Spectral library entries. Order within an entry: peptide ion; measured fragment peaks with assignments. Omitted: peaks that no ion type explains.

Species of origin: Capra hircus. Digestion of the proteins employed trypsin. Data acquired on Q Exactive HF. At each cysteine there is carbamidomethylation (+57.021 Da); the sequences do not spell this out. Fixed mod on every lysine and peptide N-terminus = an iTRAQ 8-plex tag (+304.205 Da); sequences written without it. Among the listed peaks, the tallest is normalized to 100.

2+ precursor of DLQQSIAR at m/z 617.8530
101.0709 (23) (Q immonium)
112.0869 (11) (R-NH3 immonium)
158.0925 (17) (y1-NH3)
173.1285 (4) (int(SI-CO))
175.1188 (77) (y1)
198.0881 (7) (int(QS-H2O))
201.1238 (9) (int(SI))
216.0978 (5) (int(QS))
229.1300 (19) (y2-NH3)
242.1502 (10) (int(LQ))
246.1566 (11) (y2)
257.1246 (9) (int(QQ))
311.1718 (4) (int(QSI-H2O))
329.1818 (4) (int(QSI))
342.2136 (3) (y3-NH3)
359.2407 (5) (y3)
370.2083 (3) (int(LQQ))
420.2349 (92) (b1)
429.2446 (5) (y4-NH3)
446.2714 (15) (y4)
457.2384 (3) (int(LQQS))
505.3263 (8) (a2)
533.3193 (30) (b2)
557.3023 (8) (y5-NH3)
574.3300 (15) (y5)
608.8463 (6) (parent-H2O^2)
609.3392 (4) (parent-NH3^2)
633.3821 (6) (a3)
661.3790 (33) (b3)
684.3726 (3) (y6-H2O)
685.3676 (10) (y6-NH3)
702.3896 (18) (y6)
789.4371 (16) (b4)
797.4575 (5) (y7-H2O)
798.4400 (6) (y7-NH3)
815.4727 (100) (y7)
858.4560 (16) (b5-H2O)
876.4681 (22) (b5)
ID confidence: 0.99

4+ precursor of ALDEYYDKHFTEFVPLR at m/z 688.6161
102.0548 (16) (E immonium)
110.0712 (100) (H immonium)
136.0755 (73) (Y immonium)
158.0931 (5) (y1-NH3)
175.1192 (29) (y1)
183.1498 (9) (int(PL-CO))
211.1444 (6) (int(PL))
245.0779 (7) (int(DE))
257.1389 (5) (int(HF-CO))
271.1765 (5) (y2-NH3)
285.1355 (5) (int(HF))
368.2301 (18) (y3-NH3)
376.2453 (35) (b1)
378.1647 (6) (int(FTE))
385.2555 (22) (y3)
484.3243 (5) (y4)
489.3298 (11) (b2)
525.2354 (2) (int(FTEF))
604.3554 (30) (b3)
631.3936 (18) (y5)
733.4009 (28) (b4)
760.4385 (12) (y6)
789.4456 (3) (y10^2)
789.9460 (4) (y10^2 M+1)
803.9243 (11) (b8^2)
861.4842 (30) (y7)
896.4651 (13) (b5)
1008.5510 (21) (y8)
1059.5347 (3) (b6)
1145.5964 (8) (y9)
1174.5618 (8) (b7)
ID confidence: 0.99

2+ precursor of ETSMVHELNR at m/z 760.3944
104.0527 (12) (M immonium)
110.0714 (100) (H immonium)
175.1187 (48) (y1)
267.1089 (30) (int(HE))
305.2114 (15) (whole tag)
402.2473 (31) (y3)
434.2486 (53) (b1)
494.2346 (12) (int(HELN))
495.2532 (20) (b6^2)
559.7784 (15) (b7^2)
604.3267 (16) (b3-H2O)
622.3375 (15) (b3)
651.3262 (24) (y5-NH3)
668.3456 (35) (y5)
725.3774 (14) (a4)
753.3757 (35) (b4)
767.4206 (22) (y6)
852.4329 (54) (b5)
985.4959 (15) (y8)
1086.5433 (54) (y9)
ID confidence: 0.99

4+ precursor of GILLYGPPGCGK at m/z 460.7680
133.0431 (20) (C(cam) immonium)
136.0757 (96) (Y immonium)
252.1344 (11) (int(GPP))
305.2085 (21) (whole tag)
309.1565 (5) (int(GPPG))
362.2300 (83) (b1)
411.7259 (20) (y5^2)
447.3205 (32) (a2)
451.3142 (100) (y1)
475.3145 (84) (b2)
508.3365 (35) (y2)
560.3978 (10) (a3)
588.3979 (64) (b3)
668.3684 (8) (y3)
701.4836 (21) (b4)
725.3896 (17) (y4)
822.4417 (29) (y5)
ID confidence: 0.99